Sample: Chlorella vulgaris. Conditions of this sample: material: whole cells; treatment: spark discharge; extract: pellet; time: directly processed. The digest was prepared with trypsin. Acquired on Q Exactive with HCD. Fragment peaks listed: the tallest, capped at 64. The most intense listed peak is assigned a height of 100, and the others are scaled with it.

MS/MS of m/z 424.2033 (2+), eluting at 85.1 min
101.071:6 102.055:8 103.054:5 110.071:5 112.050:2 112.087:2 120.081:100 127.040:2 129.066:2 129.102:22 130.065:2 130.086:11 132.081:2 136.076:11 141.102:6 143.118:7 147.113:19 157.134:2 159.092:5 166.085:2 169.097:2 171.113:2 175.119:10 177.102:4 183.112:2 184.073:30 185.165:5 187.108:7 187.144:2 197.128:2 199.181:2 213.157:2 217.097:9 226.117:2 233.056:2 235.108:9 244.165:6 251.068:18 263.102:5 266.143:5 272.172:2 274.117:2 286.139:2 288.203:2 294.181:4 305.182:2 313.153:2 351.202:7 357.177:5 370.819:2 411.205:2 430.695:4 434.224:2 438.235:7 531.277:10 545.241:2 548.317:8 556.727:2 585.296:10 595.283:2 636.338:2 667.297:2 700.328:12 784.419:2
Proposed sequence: FDFSGFK
Estimated probability: 99%
Mods: none
Chemical formula: C42H54N8O11
Calculated mass: 846.3912 Da
Error: +1.0 ppm
Organism: Chlorella vulgaris
Observed mass: 846.392 Da
Stretches of unproven order: none
Peak annotations:
101.071 6 ?
102.055 8 ?
103.054 5 ?
110.071 5 ?
112.050 2 ?
112.087 2 ?
120.081 100 F immonium
127.040 2 ?
129.066 2 ?
129.102 22 y1-H2O
130.065 2 ?
130.086 11 y1-NH3
132.081 2 ?
136.076 11 ?
141.102 6 ?
143.118 7 ?
147.113 19 y1
157.134 2 ?
159.092 5 ?
166.085 2 ?
169.097 2 ?
171.113 2 ?
175.119 10 ?
177.102 4 ?
183.112 2 ?
184.073 30 ?
185.165 5 ?
187.108 7 ?
187.144 2 ?
197.128 2 ?
199.181 2 ?
213.157 2 ?
217.097 9 ?
226.117 2 ?
233.056 2 ?
235.108 9 a2
244.165 6 ?
251.068 18 ?
263.102 5 b2
266.143 5 ?
272.172 2 ?
274.117 2 ?
286.139 2 ?
288.203 2 ?
294.181 4 y2
305.182 2 ?
313.153 2 ?
351.202 7 y3
357.177 5 ?
370.819 2 ?
411.205 2 ?
430.695 4 ?
434.224 2 ?
438.235 7 y4
531.277 10 ?
545.241 2 ?
548.317 8 ?
556.727 2 ?
585.296 10 y5
595.283 2 ?
636.338 2 ?
667.297 2 ?
700.328 12 y6
784.419 2 ?